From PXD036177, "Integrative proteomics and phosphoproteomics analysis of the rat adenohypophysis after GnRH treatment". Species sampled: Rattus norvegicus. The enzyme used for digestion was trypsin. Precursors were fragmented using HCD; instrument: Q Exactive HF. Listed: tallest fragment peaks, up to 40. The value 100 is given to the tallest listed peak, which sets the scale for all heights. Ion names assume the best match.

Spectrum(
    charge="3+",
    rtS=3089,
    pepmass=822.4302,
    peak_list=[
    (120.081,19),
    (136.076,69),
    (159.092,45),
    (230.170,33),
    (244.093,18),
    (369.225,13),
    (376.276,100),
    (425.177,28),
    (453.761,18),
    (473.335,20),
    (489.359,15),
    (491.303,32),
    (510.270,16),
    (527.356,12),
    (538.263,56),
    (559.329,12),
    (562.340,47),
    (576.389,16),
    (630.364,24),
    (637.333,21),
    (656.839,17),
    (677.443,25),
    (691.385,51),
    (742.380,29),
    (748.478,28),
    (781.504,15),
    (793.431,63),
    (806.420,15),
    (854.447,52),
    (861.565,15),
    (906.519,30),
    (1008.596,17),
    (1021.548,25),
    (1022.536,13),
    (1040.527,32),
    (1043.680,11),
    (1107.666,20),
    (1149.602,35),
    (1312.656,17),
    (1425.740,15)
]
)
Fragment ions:
  136.076 Imm-Y
  159.092 Imm-W
  230.170 tag ion
  244.093 DQ internal
  376.276 y1
  491.303 y2
  559.329 b3
  562.340 y3
  630.364 b4
  691.385 y4
  793.431 b5
  854.447 y5
  906.519 b6
  1021.548 b7
  1040.527 y6
  1149.602 b8
  1312.656 b9
  1425.740 b10
Best hit: [+229.1629]-ITDAYLDQYLWYEADK[+229.1629] (prob. 99%)
Chemical formula: C110[13C]8H171N21[15N]2O34
Calculated monoisotopic mass: 2464.2568 Da
Error: +4.9 ppm
Explained intensity: 61%
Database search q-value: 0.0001